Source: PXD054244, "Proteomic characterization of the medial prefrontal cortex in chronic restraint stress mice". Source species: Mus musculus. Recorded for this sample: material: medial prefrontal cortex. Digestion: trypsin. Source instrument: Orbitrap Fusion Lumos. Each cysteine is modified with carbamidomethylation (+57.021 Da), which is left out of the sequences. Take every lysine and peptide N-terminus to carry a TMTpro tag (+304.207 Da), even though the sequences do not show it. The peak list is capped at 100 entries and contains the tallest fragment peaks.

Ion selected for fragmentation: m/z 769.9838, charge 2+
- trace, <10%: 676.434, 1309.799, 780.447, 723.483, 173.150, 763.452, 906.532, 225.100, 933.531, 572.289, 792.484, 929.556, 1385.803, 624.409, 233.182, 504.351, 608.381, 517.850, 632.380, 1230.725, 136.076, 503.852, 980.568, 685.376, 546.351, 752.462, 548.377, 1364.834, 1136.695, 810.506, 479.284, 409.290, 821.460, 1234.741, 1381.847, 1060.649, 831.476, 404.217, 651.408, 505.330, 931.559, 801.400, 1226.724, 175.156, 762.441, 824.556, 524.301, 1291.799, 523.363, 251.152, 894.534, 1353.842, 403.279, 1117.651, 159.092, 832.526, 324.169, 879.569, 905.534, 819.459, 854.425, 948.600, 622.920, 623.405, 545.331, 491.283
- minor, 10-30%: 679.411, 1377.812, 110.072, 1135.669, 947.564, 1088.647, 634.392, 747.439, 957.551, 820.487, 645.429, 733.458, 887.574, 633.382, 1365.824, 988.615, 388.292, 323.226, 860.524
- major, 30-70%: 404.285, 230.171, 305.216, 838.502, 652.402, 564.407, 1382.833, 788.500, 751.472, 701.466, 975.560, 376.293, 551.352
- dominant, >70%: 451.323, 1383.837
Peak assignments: H immonium 110.072 | internal SH 225.100 | internal HI 251.152 | cleaved tag 305.216 | internal VSH 324.169 | a1 376.293 | b1 404.285 | y1 451.323 | b6-H2O++ 479.284 | a2 523.363 | b2 551.352 | y2 564.407 | a3 624.409 | b3-H2O 634.392 | b3 652.402 | y3 701.466 | b4-H2O 733.458 | b4 751.472 | y4 788.500 | a5 810.506 | b5-H2O 820.487 | b5 838.502 | y5 887.574 | a6 947.564 | b6-H2O 957.551 | b6 975.560 | y6 988.615 | a7 1060.649 | b7 1088.647
Possible identities:
* VFTVSHIK | very strong
PTMs: only the fixed ones | Chemical formula: C60[13C]14H121N13[15N]4O17 | Error: +3.4 ppm | Bond coverage: 7 of 7 | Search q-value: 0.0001 | From protein: Synaptic vesicle glycoprotein 2B (Sv2b, Q8BG39) | Protein positions: 334-341 | Neutral mass: 1537.953 Da | Residues the ladder does not order: none